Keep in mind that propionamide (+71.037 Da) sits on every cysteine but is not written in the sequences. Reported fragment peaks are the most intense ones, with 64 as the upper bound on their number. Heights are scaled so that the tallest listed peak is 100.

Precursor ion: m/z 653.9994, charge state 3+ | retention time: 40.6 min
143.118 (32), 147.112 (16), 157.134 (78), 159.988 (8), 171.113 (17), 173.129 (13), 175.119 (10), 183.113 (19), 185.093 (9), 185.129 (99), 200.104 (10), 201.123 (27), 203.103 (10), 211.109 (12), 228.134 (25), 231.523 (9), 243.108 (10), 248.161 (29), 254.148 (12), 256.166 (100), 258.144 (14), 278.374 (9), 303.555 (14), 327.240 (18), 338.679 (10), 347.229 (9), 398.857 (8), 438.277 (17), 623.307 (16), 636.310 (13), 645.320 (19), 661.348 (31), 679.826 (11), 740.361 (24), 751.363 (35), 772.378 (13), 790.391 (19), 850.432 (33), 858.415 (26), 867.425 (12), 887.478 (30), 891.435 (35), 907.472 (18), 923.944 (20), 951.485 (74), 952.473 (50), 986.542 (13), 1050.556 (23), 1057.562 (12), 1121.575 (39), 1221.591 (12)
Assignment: INQVFHGSSVTEGNELTK
Confidence: 0.99
Precursor mass error: +3.4 ppm
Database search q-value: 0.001
Protein's organism: Bos taurus
Order not shown by the fragments: Q3-F5, G7-V10, G13-L16
What each peak is: 147.11 y1, 248.16 y2, 661.35 y6, 790.39 y7, 891.44 y8, 1221.59 y12, 679.83 y13^2, 923.94 y17^2, 228.13 b2, 772.38 y7-H2O, 858.42 y16-NH3^2, 211.11 b2-NH3, 952.47 b9-H2O

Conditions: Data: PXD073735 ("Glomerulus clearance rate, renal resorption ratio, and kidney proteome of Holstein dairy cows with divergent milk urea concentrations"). The sample was prepared from Bos taurus. The sample: strain: German Holstein; material: kidney cortex and medulla; medium: total mixed ration, 15% crude protein. Digestion was done with trypsin. The data come from Q Exactive HF.